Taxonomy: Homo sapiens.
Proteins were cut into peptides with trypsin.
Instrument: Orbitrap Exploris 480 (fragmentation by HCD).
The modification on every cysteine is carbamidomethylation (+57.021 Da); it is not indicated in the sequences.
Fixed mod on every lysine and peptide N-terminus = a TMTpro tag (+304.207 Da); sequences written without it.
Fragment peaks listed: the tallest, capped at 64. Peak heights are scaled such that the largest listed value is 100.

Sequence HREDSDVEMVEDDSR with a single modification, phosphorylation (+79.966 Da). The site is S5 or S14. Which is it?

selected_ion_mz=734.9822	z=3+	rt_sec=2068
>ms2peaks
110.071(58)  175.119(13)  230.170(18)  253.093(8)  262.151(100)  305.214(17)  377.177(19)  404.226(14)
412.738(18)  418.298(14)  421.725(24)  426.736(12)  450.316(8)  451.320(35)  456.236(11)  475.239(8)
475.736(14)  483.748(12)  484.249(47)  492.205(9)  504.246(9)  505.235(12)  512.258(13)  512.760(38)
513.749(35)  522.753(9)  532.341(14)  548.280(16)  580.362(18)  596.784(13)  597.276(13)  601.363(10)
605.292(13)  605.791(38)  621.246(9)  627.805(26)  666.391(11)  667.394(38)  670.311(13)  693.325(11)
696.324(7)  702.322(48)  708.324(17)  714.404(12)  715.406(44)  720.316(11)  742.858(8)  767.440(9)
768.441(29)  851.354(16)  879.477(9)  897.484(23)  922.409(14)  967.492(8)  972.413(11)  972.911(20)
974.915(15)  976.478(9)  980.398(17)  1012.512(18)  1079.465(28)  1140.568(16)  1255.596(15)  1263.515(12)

y2 at 262.151, y3 at 377.177 and y9 at 1079.465: consistent with S5, not with S14. The modification lies on S5, hence HREDS[Phospho]DVEMVEDDSR.

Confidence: 0.99
Ions assigned: {"110.071": "immonium H", "175.119": "y1", "262.151": "y2", "305.214": "cleaved tag", "377.177": "y3", "421.725": "b4++", "456.236": "b5-H3PO4++", "492.205": "y4", "513.749": "b6-H3PO4++", "580.362": "b2-H2O", "621.246": "y5", "627.805": "b8-H3PO4++", "693.325": "b9-H3PO4++", "702.322": "precursor-H3PO4+++", "720.316": "y6", "742.858": "b10-H3PO4++", "851.354": "y7", "922.409": "b13-H3PO4++", "980.398": "y8", "1079.465": "y9", "1263.515": "y11-H3PO4"}